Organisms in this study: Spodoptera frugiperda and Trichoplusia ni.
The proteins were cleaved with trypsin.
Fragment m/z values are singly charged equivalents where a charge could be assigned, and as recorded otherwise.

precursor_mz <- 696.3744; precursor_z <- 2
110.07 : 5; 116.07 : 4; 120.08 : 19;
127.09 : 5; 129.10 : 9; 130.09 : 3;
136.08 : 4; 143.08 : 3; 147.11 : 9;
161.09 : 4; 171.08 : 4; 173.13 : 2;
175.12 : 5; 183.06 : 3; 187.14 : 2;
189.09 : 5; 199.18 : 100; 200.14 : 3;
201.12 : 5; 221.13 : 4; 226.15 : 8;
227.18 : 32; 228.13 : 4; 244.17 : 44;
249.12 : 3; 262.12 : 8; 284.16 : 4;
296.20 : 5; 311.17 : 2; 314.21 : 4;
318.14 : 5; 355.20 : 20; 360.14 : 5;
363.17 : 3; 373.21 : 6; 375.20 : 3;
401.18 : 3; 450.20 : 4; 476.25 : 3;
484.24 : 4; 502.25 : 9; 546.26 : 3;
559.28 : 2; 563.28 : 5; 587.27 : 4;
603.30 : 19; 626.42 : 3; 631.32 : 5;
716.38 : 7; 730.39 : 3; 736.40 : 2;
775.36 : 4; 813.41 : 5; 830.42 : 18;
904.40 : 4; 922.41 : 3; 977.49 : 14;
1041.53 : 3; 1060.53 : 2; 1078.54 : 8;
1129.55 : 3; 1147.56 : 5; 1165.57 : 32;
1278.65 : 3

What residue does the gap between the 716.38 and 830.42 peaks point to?
Between the peaks lies a gap of 114.04, matching asparagine (N), for which the residue mass is 114.04.

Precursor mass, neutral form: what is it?
Subtract 1.00728 from the m/z and multiply the result by 2: 1390.734 Da.

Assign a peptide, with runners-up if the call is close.
LLSTFNLTEEPK
Estimated confidence: 0.99

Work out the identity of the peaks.
199.18 (a2+); 244.17 (y2+); 227.18 (b2+); 1165.57 (y10+); 355.20 (y3-H2O+); 120.08 (imm. F); 603.30 (y5+); 830.42 (y7+); 977.49 (y8+); 129.10 (y1-H2O+); 502.25 (y4+); 147.11 (y1+); 226.15 (y2-H2O+); 262.12 (int. FN); 1078.54 (y9+); 716.38 (y6+); 373.21 (y3+); 631.32 (y11-NH3++); 189.09 (int. ST); 296.20 (b3-H2O+); 201.12 (int. LS); 360.14 (int. TEE); 1147.56 (y10-H2O+); 171.08 (int. ST-H2O); 221.13 (int. TF-CO); 228.13 (int. NL); 450.20 (int. STFN); 314.21 (b3+); 161.09 (int. ST-CO); 484.24 (y4-H2O+); 130.09 (y1-NH3+); 363.17 (int. TFN); 249.12 (int. TF); 476.25 (int. TFNL); 375.20 (int. FNL); 1278.65 (y11+); 200.14 (int. NL-CO); 1060.53 (y9-H2O+); 173.13 (int. LS-CO)